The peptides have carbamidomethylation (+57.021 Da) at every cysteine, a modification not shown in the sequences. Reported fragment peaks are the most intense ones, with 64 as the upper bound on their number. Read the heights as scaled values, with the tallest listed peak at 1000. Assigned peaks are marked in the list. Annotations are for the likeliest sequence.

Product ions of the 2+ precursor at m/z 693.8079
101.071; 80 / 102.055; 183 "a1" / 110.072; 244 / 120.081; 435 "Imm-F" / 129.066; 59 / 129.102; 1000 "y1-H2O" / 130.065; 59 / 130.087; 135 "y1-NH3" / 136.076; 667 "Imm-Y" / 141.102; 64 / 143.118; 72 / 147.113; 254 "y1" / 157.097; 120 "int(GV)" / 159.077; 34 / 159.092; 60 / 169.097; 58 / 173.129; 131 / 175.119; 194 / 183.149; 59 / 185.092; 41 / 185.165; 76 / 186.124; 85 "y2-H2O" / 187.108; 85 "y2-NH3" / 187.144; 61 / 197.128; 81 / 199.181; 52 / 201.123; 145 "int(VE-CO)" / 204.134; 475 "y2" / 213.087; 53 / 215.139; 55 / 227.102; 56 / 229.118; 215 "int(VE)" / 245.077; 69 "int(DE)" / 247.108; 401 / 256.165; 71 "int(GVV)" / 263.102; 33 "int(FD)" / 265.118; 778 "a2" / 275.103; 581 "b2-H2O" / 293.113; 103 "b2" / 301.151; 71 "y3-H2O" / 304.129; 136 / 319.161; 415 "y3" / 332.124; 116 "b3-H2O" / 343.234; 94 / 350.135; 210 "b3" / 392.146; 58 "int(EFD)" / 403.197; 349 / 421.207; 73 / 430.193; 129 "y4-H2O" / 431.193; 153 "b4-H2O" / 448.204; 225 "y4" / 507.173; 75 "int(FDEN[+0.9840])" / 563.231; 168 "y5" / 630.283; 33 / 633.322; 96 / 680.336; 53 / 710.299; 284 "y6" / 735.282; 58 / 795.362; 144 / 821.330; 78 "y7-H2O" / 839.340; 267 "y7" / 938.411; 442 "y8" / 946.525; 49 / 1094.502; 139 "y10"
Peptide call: EYGVVEFDEN[+0.9840]GK
Assignment confidence: 99%
Elemental formula: C61H87N13O24
Precursor error: +1.8 ppm
Share of listed intensity explained: 73%
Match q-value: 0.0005
Source protein: Glucose-1-phosphate thymidylyltransferase (rfbA, C7G9J9)
Position in protein: 145-156
Organism: Roseburia intestinalis
Neutral mass: 1385.601 Da
Order taken from the database: E1-Y2

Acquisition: Sampled organism(s): Roseburia intestinalis L1-82. Experimental condition: strain: L1-82; genome: PRJNA30005; medium: YCFA with 0.5% acetylated galactoglucomannan; time: mid-exponential phase. Cleaved with trypsin. Which instrument and fragmentation? Q Exactive and HCD.